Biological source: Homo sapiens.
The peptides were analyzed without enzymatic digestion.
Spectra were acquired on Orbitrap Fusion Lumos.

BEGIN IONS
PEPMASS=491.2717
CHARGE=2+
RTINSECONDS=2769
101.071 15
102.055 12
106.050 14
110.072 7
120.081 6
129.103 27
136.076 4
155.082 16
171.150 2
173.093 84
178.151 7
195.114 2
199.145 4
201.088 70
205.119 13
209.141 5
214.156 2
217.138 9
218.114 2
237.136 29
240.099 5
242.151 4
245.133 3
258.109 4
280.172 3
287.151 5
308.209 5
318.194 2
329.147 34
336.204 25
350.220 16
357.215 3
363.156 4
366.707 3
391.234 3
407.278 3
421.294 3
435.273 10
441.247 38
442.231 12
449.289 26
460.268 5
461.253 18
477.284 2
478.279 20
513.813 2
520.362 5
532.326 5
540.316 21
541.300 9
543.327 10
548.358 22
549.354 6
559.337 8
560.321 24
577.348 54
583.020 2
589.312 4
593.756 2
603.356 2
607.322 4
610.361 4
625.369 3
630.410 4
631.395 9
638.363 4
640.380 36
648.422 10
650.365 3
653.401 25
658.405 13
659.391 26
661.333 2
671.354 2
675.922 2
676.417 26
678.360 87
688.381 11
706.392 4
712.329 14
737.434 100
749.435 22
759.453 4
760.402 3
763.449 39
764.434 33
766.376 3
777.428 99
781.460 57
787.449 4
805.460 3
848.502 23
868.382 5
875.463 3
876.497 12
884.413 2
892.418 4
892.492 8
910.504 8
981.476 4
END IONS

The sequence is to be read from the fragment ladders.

Neutral precursor mass: 980.529 Da, from m/z 491.2717 at charge 2+.

y ions: C-terminus first, starting mass water plus a proton (19.018):
y1 106.050: +87.032 = S
y2 205.119: +99.069 = V
y4 441.247: +236.128 = a mass that would fit H + V
y5 540.316: +99.069 = V
y6 653.401: +113.085 = L/I
y7 781.460: +128.059 = Q
y8 910.504: +129.044 = E
From the end of the y ladder to the whole peptide (MH+): 71.03 = A

Starting from a proton (1.007), the b series reads from the N-terminus:
b2 201.088: +200.081 = a mass that would fit A + E, or C + P
b3 329.147: +128.059 = Q
b4 442.231: +113.084 = L/I
b5 541.300: +99.069 = V
b6 678.360: +137.060 = H
b7 777.428: +99.068 = V
b8 876.497: +99.069 = V
From the end of the b ladder to the whole peptide (MH+, less water): 87.03 = S

The match is AEQLVHVVS (calculated mass 980.529 Da). The masses do not tell L from I, so that choice is not read from the ladders.

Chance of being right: 99%
Peak annotations: [(777.43, "b7"), (678.36, "b6"), (173.09, "a2"), (201.09, "b2"), (781.46, "y7"), (763.45, "y7-H2O"), (441.25, "y4"), (329.15, "b3"), (764.43, "y7-NH3"), (237.14, "internal VH"), (449.29, "internal LVHV"), (653.40, "y6"), (336.20, "internal VHV"), (848.50, "a8"), (749.44, "a7"), (540.32, "y5"), (478.28, "internal QLVH"), (350.22, "internal LVH"), (101.07, "imm. Q"), (106.05, "y1"), (205.12, "y2"), (442.23, "b4"), (102.06, "imm. E"), (876.50, "b8"), (435.27, "internal VHVV"), (541.30, "b5"), (910.50, "y8"), (892.49, "y8-H2O"), (110.07, "imm. H"), (240.10, "internal EQ-H2O"), (209.14, "internal VH-CO"), (258.11, "internal EQ"), (199.15, "internal VV"), (242.15, "internal QL"), (760.40, "b7-NH3"), (650.37, "a6"), (391.23, "y7 2+"), (214.16, "internal QL-CO"), (661.33, "b6-NH3"), (171.15, "internal VV-CO")]